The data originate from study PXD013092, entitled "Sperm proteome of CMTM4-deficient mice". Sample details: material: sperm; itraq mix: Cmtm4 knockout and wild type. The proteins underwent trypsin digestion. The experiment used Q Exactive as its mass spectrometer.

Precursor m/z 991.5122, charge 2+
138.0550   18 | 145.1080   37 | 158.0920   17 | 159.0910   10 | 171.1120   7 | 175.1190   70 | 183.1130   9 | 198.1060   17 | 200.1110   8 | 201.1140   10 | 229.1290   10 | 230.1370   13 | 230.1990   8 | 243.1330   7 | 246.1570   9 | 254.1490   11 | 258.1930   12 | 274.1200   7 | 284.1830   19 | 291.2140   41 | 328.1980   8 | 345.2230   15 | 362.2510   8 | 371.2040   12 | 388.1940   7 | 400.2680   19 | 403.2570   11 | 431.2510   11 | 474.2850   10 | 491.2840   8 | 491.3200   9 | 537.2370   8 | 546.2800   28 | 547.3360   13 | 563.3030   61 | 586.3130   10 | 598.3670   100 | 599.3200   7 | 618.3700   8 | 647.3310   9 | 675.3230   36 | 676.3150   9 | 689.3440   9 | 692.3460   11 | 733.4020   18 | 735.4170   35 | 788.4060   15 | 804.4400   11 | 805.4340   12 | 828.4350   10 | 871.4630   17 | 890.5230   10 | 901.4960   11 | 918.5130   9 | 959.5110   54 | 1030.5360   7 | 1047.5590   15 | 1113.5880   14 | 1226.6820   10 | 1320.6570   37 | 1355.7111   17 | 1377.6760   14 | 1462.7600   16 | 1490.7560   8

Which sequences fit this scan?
{"(+144.10)-RFDEILEASDGIM(+15.99)VAR": "99%"}

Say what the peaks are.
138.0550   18 none | 145.1080   37 intact tag | 158.0920   17 y1-NH3 | 159.0910   10 none | 171.1120   7 none | 175.1190   70 y1 | 183.1130   9 none | 198.1060   17 none | 200.1110   8 none | 201.1140   10 none | 229.1290   10 y2-NH3 | 230.1370   13 none | 230.1990   8 none | 243.1330   7 none | 246.1570   9 y2 | 254.1490   11 none | 258.1930   12 none | 274.1200   7 none | 284.1830   19 none | 291.2140   41 none | 328.1980   8 y3-NH3 | 345.2230   15 y3 | 362.2510   8 none | 371.2040   12 none | 388.1940   7 none | 400.2680   19 none | 403.2570   11 none | 431.2510   11 b2-NH3 | 474.2850   10 none | 491.2840   8 none | 491.3200   9 none | 537.2370   8 none | 546.2800   28 b3-NH3 | 547.3360   13 none | 563.3030   61 b3 | 586.3130   10 none | 598.3670   100 y6-CH4SO | 599.3200   7 none | 618.3700   8 none | 647.3310   9 none | 675.3230   36 b4-NH3 | 676.3150   9 none | 689.3440   9 b11++ | 692.3460   11 b4 | 733.4020   18 none | 735.4170   35 none | 788.4060   15 b5-NH3 | 804.4400   11 none | 805.4340   12 b5 | 828.4350   10 none | 871.4630   17 y9-CH4SO | 890.5230   10 a6 | 901.4960   11 b6-NH3 | 918.5130   9 b6 | 959.5110   54 p-CH4SO++ | 1030.5360   7 b7-NH3 | 1047.5590   15 b7 | 1113.5880   14 y11-CH4SO | 1226.6820   10 none | 1320.6570   37 b10 | 1355.7111   17 y13-CH4SO | 1377.6760   14 b11 | 1462.7600   16 a12 | 1490.7560   8 b12

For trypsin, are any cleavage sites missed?
No cut occurred after R1, so the count is 1.

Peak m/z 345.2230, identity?
The annotation at m/z 345.2230 is y3, which stands for the last 3 residues (VAR), charge 1+.